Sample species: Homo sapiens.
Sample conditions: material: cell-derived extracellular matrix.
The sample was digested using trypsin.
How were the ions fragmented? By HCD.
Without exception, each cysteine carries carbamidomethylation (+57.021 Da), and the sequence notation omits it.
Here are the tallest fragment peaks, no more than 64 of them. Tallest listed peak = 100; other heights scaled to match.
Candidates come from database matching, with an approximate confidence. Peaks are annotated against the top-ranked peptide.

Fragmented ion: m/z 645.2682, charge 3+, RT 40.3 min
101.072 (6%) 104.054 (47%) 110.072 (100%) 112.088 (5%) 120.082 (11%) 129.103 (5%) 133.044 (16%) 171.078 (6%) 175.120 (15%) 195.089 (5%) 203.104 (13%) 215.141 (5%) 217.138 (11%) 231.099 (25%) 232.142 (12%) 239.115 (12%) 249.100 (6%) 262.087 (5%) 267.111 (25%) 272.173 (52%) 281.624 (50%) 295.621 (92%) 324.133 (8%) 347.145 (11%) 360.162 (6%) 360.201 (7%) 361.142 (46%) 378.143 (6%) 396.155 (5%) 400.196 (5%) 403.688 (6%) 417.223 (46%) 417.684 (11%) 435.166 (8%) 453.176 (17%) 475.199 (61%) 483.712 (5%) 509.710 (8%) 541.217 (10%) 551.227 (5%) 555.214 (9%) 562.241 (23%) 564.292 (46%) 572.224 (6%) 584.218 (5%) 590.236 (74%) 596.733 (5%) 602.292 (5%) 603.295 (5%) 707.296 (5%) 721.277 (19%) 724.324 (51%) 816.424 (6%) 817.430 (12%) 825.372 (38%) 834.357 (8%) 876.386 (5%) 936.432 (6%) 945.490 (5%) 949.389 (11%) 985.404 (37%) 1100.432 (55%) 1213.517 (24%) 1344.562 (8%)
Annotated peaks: 175.12 y1 +R, 232.14 y2 +G, 360.20 y3 +Q, 417.22 y4 +G, 564.29 y5 +F, 724.32 y6 +C, 825.37 y7 +T, 985.40 y8 +C, 1100.43 y9 +N[+0.9840], 1213.52 y10 +L, 1344.56 y11 +M, 267.11 b2 +HE, 396.16 b3 +E, 453.18 b4 +G, 590.24 b5 +H, 295.62 b5^2, 721.28 b6 +M, 361.14 b6^2, 834.36 b7 +L, 417.68 b7^2, 949.39 b8 +N[+0.9840], 475.20 b8^2, 555.21 b9^2 +C, 400.20 y4-NH3, 707.30 y6-NH3, 249.10 b2-H2O, 378.14 b3-H2O, 435.17 b4-H2O, 572.22 b5-H2O, 596.73 b10-H2O^2, 239.12 a2, 562.24 a5, 195.09 int(GH), 262.09 int(CT), 324.13 int(EGH), 360.16 int(MLN[+0.9840]), 101.07 Imm-Q, 104.05 Imm-M, 110.07 Imm-H, 112.09 Imm-R-NH3, 120.08 Imm-F, 133.04 Imm-C(cam)
Interpretation: HEEGHMLN[+0.9840]CTCFGQGR
Est. probability: 99%
Chemical formula: C77H116N26O27S3
Calculated mass: 1932.7665 Da
Observed mass: 1932.783 Da
Order not fixed by the main ion series: H1-E2